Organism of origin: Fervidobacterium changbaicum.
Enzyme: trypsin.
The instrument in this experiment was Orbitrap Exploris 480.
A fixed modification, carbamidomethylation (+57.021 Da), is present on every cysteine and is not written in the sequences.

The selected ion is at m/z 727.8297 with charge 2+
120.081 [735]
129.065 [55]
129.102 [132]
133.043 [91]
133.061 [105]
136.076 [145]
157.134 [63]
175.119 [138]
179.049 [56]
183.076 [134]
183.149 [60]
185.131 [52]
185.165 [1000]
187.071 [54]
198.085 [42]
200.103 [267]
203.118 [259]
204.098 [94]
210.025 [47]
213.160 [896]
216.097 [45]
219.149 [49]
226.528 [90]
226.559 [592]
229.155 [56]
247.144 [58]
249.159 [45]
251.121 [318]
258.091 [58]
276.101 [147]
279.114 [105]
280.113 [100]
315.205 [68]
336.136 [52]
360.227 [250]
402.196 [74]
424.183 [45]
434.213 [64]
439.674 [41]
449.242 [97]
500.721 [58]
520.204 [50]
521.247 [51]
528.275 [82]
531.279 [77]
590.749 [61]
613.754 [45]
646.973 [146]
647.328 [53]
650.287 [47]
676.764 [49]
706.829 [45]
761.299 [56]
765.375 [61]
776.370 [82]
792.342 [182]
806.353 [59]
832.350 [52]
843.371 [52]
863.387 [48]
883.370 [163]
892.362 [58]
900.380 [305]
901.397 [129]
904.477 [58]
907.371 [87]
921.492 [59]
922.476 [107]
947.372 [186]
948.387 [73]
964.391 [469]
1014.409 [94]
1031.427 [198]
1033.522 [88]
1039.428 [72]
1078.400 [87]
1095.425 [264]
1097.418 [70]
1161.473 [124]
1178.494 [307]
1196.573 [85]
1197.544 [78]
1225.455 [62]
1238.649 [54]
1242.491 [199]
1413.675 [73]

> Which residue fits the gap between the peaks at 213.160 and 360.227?
The gap comes to 147.067. The residue that fits is phenylalanine (F), residue mass 147.068.

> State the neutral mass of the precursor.
Result 1453.645 Da; calc: (m/z − 1.00728) × 2.

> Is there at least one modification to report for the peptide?
Yes, this peptide carries oxidation on M11.

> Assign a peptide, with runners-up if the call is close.
LVFMGDGRNNM[Oxidation]AN [99%]

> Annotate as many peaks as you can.
a2 185.165, b2 213.160, F immonium 120.081, y9 964.391, y11-CH4SO 1178.494, y10 1095.425, b3 360.227, y11 1242.491, y10-CH4SO 1031.427, y9-NH3 947.372, y7 792.342, y1 133.061, y2 204.098, y10-NH3 1078.400, y8 907.371, y2-NH3 187.071, y8-CH4SO 843.371, internal FMG 336.136

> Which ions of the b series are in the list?
b2 and b3.